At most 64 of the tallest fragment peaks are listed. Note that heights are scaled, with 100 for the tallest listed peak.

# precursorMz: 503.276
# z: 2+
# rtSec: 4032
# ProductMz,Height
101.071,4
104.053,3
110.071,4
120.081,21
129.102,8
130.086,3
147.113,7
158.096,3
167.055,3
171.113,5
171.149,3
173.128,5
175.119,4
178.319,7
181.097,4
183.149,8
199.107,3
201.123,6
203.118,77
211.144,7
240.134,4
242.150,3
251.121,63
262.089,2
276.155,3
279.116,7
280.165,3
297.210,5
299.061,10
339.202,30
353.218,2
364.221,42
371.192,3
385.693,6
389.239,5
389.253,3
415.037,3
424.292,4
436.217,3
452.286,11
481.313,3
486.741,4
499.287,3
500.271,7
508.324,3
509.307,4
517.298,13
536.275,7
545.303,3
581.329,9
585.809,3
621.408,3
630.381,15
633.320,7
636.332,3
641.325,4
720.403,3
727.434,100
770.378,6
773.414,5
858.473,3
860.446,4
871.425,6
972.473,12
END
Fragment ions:
101.07	Imm-Q
104.05	Imm-M
120.08	Imm-F
129.10	y(1)-H2O
130.09	y(1)-NH3
147.11	y(1)
183.15	internal PL-CO
211.14	internal PL
242.15	internal LQ
251.12	a(2)
276.16	y(2)
279.12	b(2)
339.20	internal PLQ
364.22	y(6)++
371.19	internal QIE
389.24	y(3)
452.29	internal PLQI
499.29	y(4)-H2O
500.27	y(4)-NH3
517.30	y(4)
581.33	internal PLQIE
630.38	y(5)
727.43	y(6)
858.47	y(7)
Top hit: FMPLQIEK, high
Modified residues: none; Formula: C47H76N10O12S; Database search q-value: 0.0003; Measured neutral mass: 1004.537 Da
Probable second peptide in the scan: QKVGLLPTVVTTHEDITR (4+), giving y(1) 175.12, y(3) 389.25, y(5) 633.32, y(6) 770.38, y(7) 871.43, y(8) 972.47

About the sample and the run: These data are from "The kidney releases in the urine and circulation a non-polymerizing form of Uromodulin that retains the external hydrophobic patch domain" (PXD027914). Experimental condition: organism: Homo sapiens; method: Orbitrap Fusion Lumos, trypsin digest, EThcD. Protein cleavage by trypsin. These are HCD spectra.